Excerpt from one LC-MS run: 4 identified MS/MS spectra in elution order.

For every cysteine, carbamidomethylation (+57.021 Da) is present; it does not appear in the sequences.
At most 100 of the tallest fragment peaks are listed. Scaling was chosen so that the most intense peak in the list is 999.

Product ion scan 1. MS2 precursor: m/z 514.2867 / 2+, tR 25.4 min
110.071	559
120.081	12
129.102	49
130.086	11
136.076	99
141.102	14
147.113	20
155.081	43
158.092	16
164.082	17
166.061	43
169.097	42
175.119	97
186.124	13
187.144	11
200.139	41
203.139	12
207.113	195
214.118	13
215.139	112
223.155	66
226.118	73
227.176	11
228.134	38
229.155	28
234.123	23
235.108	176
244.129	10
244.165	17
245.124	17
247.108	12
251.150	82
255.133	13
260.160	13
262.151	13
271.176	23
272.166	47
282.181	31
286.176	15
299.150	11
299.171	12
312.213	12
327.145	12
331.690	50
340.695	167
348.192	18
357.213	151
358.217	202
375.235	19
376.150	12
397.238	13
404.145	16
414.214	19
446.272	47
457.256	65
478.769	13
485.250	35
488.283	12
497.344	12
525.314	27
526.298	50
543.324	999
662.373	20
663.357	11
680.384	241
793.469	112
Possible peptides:
1. AYLHPALSR (very high, 99%)
Molecular formula: C47H74N14O12
Theoretical neutral mass: 1026.5611 Da
Protein match: Choline dehydrogenase, mitochondrial (CHDH, Q8NE62)
Measured neutral mass: 1026.559 Da
Assignments: {"immonium H": 110.071, "immonium Y": 136.076, "internal PA-28": 141.102, "y1-17": 158.092, "internal PA": 169.097, "y1": 175.119, "a2": 207.113, "internal LH-28": 223.155, "b4-18(2+)": 234.123, "b2": 235.108, "y2-17": 245.124, "internal LH": 251.150, "y2": 262.151, "y5(2+)": 272.166, "internal PAL": 282.181, "y6-18(2+)": 331.690, "y6(2+)": 340.695, "b3": 348.192, "y3": 375.235, "y7(2+)": 397.238, "internal YLH": 414.214, "y4": 446.272, "a4": 457.256, "y8(2+)": 478.769, "b4": 485.250, "y5-18": 525.314, "y5-17": 526.298, "y5": 543.324, "y6-18": 662.373, "y6-17": 663.357, "y6": 680.384, "y7": 793.469}

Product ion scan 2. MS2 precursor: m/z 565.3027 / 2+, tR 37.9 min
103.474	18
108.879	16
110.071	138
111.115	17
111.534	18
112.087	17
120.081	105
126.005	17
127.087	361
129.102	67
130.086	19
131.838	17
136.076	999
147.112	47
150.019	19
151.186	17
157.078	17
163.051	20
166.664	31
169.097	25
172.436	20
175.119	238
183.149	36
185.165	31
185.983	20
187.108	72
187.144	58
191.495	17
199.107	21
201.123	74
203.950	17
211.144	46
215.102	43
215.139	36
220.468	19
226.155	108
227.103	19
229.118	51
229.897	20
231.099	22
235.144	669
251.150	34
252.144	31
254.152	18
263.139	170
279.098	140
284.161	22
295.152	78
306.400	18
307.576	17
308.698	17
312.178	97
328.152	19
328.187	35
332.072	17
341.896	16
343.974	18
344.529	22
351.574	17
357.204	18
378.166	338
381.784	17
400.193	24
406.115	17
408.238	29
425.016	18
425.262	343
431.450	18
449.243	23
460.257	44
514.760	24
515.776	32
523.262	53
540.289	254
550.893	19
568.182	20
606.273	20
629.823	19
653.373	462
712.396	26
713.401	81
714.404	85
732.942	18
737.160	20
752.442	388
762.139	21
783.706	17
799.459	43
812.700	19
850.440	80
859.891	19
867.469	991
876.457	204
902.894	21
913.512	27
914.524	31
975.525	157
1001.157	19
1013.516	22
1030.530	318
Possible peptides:
1. VYDVLDLHR (very high, 99%)
Molecular formula: C51H80N14O15
Theoretical neutral mass: 1128.5928 Da
Protein match: Glutathione S-transferase Mu 1 (GSTM1, P09488)
Measured neutral mass: 1128.591 Da
Assignments: {"immonium H": 110.071, "immonium R-17": 112.087, "immonium Y": 136.076, "y1": 175.119, "internal DV-28": 187.108, "internal LD-28": 201.123, "internal DV": 215.102, "internal LD": 229.118, "a2": 235.144, "internal LH": 251.150, "b2": 263.139, "internal YD": 279.098, "y2-17": 295.152, "y2": 312.178, "internal DVL": 328.187, "b3": 378.166, "y3-17": 408.238, "y3": 425.262, "y4-17": 523.262, "y4": 540.289, "y5": 653.373, "y6": 752.442, "y7-17": 850.440, "y7": 867.469, "y8": 1030.530}

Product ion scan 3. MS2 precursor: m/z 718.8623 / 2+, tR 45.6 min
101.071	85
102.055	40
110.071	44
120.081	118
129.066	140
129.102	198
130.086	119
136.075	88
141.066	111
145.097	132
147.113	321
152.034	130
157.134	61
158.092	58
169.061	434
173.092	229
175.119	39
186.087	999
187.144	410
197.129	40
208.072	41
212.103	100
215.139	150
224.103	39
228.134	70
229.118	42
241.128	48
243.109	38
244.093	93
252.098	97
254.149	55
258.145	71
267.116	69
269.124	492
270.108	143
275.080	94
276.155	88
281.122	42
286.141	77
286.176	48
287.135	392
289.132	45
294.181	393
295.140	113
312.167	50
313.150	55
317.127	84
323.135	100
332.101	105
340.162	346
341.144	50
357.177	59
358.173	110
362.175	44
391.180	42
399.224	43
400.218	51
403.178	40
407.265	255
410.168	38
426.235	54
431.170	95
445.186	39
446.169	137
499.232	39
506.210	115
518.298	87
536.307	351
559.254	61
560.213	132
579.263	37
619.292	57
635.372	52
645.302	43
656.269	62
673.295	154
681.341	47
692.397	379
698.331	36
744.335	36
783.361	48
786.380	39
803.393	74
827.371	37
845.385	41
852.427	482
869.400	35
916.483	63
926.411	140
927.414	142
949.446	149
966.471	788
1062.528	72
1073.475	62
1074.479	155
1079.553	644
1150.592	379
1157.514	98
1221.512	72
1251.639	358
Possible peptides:
1. GQTALNCGVELFK (very high, 99%)
Molecular formula: C62H101N17O20S
Theoretical neutral mass: 1435.7129 Da
Protein match: Carbamoyl-phosphate synthase [ammonia], mitochondrial (CPS1, P31327)
Measured neutral mass: 1435.710 Da
Assignments: {"immonium Q": 101.071, "immonium E": 102.055, "immonium F": 120.081, "y1-18": 129.102, "y1-17": 130.086, "internal TA-28": 145.097, "y1": 147.113, "a2": 158.092, "b2-17": 169.061, "internal TA": 173.092, "b2": 186.087, "internal LN": 228.134, "internal VE": 229.118, "b3-18": 269.124, "b3-17": 270.108, "internal NC": 275.080, "internal GVE": 286.141, "internal TAL": 286.176, "b3": 287.135, "y2": 294.181, "internal CGV": 317.127, "internal NCG": 332.101, "b4-18": 340.162, "b4-17": 341.144, "b4": 358.173, "internal GVEL": 399.224, "internal TALN": 400.218, "y3": 407.265, "internal NCGV": 431.170, "internal LNCG": 445.186, "internal CGVE": 446.169, "y4-18": 518.298, "y4": 536.307, "y5": 635.372, "y12-18(2+)": 681.341, "y6": 692.397, "y7": 852.427, "y8-17": 949.446, "y8": 966.471, "y9-17": 1062.528, "y9": 1079.553, "y10": 1150.592, "y11": 1251.639}

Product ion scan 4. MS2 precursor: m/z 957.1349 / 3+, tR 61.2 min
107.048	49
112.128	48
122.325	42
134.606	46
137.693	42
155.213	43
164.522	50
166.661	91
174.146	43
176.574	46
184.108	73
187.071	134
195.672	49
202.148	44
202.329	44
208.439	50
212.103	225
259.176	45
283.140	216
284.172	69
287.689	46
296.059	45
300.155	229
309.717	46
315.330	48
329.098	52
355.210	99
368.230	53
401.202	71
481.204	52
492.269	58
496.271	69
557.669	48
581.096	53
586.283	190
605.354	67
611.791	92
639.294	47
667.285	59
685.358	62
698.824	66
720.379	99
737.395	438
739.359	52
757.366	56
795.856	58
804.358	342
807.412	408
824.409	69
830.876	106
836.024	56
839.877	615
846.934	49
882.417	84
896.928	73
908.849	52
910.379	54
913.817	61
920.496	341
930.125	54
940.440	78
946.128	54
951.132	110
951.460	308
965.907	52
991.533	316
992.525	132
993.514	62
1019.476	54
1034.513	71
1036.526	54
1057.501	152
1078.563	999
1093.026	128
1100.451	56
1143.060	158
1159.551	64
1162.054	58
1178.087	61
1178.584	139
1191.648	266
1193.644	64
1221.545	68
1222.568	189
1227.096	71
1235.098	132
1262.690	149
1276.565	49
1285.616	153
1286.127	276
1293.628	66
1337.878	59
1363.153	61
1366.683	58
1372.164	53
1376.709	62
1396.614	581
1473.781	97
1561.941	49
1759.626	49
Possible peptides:
1. (+43.01)-DALTNAVAHVDDMPNALSALSDLHAHK (very high, 99%)
Molecular formula: C121H193N37O42S
Theoretical neutral mass: 2868.3825 Da
Protein match: Hemoglobin subunit alpha (HBA1, P69905)
Measured neutral mass: 2868.383 Da
Assignments: {"internal PN-28": 184.108, "internal PN": 212.103, "internal PNA": 283.140, "y2": 284.172, "y3": 355.210, "y4": 492.269, "y9(2+)": 496.271, "y5": 605.354, "y6": 720.379, "y14(2+)": 737.395, "b15-17(2+)": 795.856, "b15(2+)": 804.358, "y7": 807.412, "b16-18(2+)": 830.876, "b16(2+)": 839.877, "y8": 920.496, "parent-18(3+)": 951.132, "parent-17(3+)": 951.460, "y9": 991.533, "y10": 1078.563, "y11": 1191.648, "y12": 1262.690, "b25(2+)": 1293.628, "b13": 1396.614, "y14": 1473.781}

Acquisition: The sample was prepared from Homo sapiens. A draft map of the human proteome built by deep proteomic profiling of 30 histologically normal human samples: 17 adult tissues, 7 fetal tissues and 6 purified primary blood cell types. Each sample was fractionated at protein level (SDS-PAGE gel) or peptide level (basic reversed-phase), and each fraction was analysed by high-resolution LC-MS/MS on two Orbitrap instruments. Experimental condition: clinical group: histologically normal; time: adult; material: liver; extract: basic reversed-phase peptide fractionation; method: basic reversed-phase fractionation, LTQ Orbitrap Velos; fraction: 24. Precursors were fragmented using HCD.